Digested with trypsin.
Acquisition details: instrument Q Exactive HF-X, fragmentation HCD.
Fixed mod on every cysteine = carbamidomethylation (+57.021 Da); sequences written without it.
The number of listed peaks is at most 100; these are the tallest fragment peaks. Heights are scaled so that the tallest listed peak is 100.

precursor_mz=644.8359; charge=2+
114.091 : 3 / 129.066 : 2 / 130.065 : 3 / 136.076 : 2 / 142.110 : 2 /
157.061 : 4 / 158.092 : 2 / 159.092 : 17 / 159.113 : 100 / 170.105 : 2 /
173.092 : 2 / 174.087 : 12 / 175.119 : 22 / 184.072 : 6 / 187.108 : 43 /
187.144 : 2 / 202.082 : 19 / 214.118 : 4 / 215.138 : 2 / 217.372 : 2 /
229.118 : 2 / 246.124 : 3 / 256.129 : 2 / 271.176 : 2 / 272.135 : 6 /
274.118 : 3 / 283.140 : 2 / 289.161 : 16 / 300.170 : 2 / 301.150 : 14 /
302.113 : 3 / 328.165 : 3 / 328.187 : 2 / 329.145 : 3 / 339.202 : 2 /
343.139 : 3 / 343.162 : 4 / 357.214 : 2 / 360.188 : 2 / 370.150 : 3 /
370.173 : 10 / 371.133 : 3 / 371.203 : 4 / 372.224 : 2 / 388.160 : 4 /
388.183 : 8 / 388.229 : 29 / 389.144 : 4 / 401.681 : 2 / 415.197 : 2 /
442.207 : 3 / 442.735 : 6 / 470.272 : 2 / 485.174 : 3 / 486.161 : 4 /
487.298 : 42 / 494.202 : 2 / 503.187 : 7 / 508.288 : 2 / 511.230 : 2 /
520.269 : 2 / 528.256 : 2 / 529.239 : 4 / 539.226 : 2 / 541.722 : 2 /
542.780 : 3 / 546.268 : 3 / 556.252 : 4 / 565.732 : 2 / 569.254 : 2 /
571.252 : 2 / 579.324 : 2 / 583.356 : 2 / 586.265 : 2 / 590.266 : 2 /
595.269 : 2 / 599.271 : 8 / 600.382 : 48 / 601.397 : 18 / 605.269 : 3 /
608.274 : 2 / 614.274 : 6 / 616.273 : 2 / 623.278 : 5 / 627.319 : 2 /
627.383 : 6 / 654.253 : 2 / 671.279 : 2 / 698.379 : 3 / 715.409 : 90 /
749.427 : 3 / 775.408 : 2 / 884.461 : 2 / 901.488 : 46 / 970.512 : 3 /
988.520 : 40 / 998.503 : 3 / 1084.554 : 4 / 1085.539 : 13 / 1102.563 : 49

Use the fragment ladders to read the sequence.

The uncharged mass of the precursor at m/z 644.8359 (2+) is 1287.657 Da.

y ions read from the C-terminal end; the starting point is water plus a proton (19.018):
y1 175.119: +156.101 = R
y2 289.161: +114.042 = N
y3 388.229: +99.068 = V
y4 487.298: +99.069 = V
y5 600.382: +113.084 = L/I
y6 715.409: +115.027 = D
y7 901.488: +186.079 = W
y8 988.520: +87.032 = S
y9 1102.563: +114.043 = N
Taking the last y ion from MH+ leaves 186.10 = a gap that could be S + V

b series, N-terminal residue first, counted from a proton (1.007):
b2 187.108: +186.101 = a gap that could be S + V
b3 301.150: +114.042 = N
b4 388.183: +87.033 = S

Result: {186.101}NSWDLVVNR, incomplete where a mass is shown. Leu and Ile weigh the same, so both are written L.

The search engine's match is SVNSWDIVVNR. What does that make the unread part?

186.101: SV, 186.100 by calculation
Peptide mass: 1287.657 Da (calculated).

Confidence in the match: 99%
Marked peaks: y(1)-NH3 158.09, imm(W) 159.09, a(2) 159.11, internal NS-CO 174.09, y(1) 175.12, internal NS-H2O 184.07, b(2) 187.11, internal NS 202.08, internal VN 214.12, internal DI 229.12, internal SW-CO 246.12, y(2)-NH3 272.14, internal SW 274.12, b(3)-H2O 283.14, y(2) 289.16, b(3) 301.15, internal WD 302.11, internal DIV 328.19, a(4) 360.19, internal NSW-H2O 370.15, b(4)-H2O 370.17, internal SWD-H2O 371.13, y(3)-NH3 371.20, internal NSW 388.16, b(4) 388.18, y(3) 388.23, internal SWD 389.14, internal WDI 415.20, y(7)-NH3^2+ 442.74, y(4)-NH3 470.27, y(4) 487.30, internal NSWD 503.19, y(9)-H2O^2+ 542.78, b(5)-H2O 556.25, y(5)-NH3 583.36, y(5) 600.38, b(6)-H2O 671.28, y(6)-NH3 698.38, y(6) 715.41, y(7)-NH3 884.46, y(7) 901.49, y(8)-H2O 970.51, y(8) 988.52, y(9)-H2O 1084.55, y(9)-NH3 1085.54, y(9) 1102.56